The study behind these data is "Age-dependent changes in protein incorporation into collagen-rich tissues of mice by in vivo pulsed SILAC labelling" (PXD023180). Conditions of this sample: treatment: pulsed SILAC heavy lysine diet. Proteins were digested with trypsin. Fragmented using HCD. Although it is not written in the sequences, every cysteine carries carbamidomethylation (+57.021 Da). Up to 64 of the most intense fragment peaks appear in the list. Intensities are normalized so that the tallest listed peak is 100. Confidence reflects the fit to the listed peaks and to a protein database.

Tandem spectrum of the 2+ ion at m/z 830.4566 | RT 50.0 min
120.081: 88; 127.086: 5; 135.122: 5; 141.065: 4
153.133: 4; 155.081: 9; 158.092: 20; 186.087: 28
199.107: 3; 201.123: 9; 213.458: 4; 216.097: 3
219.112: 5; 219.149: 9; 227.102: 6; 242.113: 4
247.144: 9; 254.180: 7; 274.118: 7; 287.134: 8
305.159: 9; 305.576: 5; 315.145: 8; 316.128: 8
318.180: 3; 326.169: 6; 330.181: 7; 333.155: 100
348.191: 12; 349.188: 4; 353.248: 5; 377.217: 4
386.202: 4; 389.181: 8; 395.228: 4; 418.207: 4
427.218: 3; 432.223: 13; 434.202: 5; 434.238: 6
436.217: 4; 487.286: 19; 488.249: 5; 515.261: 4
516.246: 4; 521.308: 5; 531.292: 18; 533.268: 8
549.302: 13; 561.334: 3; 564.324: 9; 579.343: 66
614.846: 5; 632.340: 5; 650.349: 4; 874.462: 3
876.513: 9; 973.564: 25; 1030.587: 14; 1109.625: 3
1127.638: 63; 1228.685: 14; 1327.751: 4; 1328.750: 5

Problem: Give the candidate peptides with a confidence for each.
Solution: NAFVTPGPPSIPEVTK[+6.0201]
Match confidence: very strong

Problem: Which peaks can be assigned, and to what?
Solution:
* 333.155 = b3
* 120.081 = imm F
* 579.343 = y5
* 1127.638 = y11
* 186.087 = b2
* 973.564 = y9
* 158.092 = a2
* 487.286 = y9++
* 1030.587 = y10
* 1228.685 = y12
* 432.223 = b4
* 549.302 = int. PGPPSI
* 348.191 = int. FVT
* 247.144 = int. FV
* 201.123 = int. VT
* 219.149 = int. FV-CO
* 564.324 = y11++
* 876.513 = y8
* 305.159 = a3
* 155.081 = int. PG
* 316.128 = b3-NH3
* 533.268 = b5
* 315.145 = b3-H2O
* 254.180 = y2
* 330.181 = int. FVT-H2O
* 326.169 = int. PEV
* 227.102 = int. PE
* 135.122 = y1-H2O
* 353.248 = y3
* 1328.750 = y13 isotope
* 614.846 = y12++
* 219.112 = int. AF
* 127.086 = int. PG-CO
* 515.261 = b5-H2O
* 349.188 = int. PGPP
* 395.228 = int. PPSI
* 516.246 = b5-NH3
* 1327.751 = y13
* 153.133 = y1
* 436.217 = int. PGPPS
* 1109.625 = y11-H2O
* 561.334 = y5-H2O
* 318.180 = int. AFV
* 427.218 = int. SIPE
* 199.107 = int. TP

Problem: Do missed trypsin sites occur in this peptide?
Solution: No site was missed.